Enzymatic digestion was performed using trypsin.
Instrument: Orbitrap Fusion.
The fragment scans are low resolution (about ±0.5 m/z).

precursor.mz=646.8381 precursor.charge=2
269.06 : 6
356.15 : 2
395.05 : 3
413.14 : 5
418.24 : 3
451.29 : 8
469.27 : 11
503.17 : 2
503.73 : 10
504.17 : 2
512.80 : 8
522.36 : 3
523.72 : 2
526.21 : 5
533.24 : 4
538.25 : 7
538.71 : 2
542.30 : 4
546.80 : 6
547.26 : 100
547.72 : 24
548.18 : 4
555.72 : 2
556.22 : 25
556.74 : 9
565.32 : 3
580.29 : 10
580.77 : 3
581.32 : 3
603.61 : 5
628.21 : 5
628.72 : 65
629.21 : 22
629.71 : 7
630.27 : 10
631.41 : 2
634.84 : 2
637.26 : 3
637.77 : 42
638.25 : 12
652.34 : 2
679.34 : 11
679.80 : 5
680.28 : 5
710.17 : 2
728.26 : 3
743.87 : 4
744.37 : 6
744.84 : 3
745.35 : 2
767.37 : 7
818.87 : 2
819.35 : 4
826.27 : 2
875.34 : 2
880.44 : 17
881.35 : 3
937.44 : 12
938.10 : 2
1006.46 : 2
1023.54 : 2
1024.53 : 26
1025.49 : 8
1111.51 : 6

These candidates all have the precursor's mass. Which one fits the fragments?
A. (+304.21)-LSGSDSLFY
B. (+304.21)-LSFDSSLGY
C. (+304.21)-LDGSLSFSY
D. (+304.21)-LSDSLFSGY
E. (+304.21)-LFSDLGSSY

(+304.21)-LFSDLGSSY, option E. The matched b and y ions number 3 for A, 6 for B, 7 for C, 3 for D and 14 for E.

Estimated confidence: very strong
Marked peaks: 269.06 y2, 356.15 y3, 395.05 y4-18, 413.14 y4, 418.24 b1, 526.21 y5, 547.26 b2-18, 565.32 b2, 637.77 p-18^2, 652.34 b3, 710.17 y7-18, 728.26 y7, 767.37 b4, 875.34 y8, 880.44 b5, 881.35 b5+i, 937.44 b6, 1006.46 b7-18, 1024.53 b7, 1025.49 b7+i, 1111.51 b8